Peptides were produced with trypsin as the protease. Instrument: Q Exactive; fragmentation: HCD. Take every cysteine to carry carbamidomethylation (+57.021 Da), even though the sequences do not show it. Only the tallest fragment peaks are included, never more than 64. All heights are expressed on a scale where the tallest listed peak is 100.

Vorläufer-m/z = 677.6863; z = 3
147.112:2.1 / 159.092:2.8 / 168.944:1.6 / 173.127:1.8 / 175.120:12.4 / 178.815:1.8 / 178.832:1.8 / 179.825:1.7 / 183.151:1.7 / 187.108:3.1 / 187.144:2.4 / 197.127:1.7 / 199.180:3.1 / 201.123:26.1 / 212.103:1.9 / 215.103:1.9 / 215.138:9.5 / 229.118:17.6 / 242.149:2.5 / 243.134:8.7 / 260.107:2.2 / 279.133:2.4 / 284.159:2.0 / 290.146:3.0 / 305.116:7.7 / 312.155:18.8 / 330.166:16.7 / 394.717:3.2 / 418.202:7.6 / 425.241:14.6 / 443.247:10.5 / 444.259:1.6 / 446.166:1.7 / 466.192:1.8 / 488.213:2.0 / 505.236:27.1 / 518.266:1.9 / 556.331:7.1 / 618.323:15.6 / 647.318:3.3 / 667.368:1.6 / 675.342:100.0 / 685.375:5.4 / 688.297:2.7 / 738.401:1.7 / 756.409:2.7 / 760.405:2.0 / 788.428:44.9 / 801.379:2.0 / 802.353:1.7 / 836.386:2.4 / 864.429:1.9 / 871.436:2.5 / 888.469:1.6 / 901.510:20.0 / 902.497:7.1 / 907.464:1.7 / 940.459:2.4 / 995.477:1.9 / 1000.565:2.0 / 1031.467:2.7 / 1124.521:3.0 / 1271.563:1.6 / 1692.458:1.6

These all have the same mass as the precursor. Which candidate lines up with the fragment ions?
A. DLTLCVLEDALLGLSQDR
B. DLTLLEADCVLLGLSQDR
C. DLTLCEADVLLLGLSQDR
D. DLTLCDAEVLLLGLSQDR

Option B, DLTLLEADCVLLGLSQDR. The number of matched b and y ions is 12 for A, 18 for B, 12 for C and 12 for D.

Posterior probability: 99%
Fragment matches: 175.12 [y1], 187.14 [LT-CO internal], 197.13 [LT-H2O internal], 201.12 [a2], 215.14 [LT internal], 229.12 [b2], 243.13 [LE internal], 260.11 [CV internal], 290.15 [y2], 312.16 [b3-H2O], 330.17 [b3], 394.72 [y7 2+], 418.20 [y3], 425.24 [b4-H2O], 443.25 [b4], 446.17 [ADCV internal], 488.21 [y4-NH3], 505.24 [y4], 556.33 [b5], 618.32 [y5], 667.37 [b6-H2O], 675.34 [y6], 685.38 [b6], 738.40 [b7-H2O], 756.41 [b7], 788.43 [y7], 871.44 [b8], 901.51 [y8], 1000.57 [y9], 1031.47 [b9]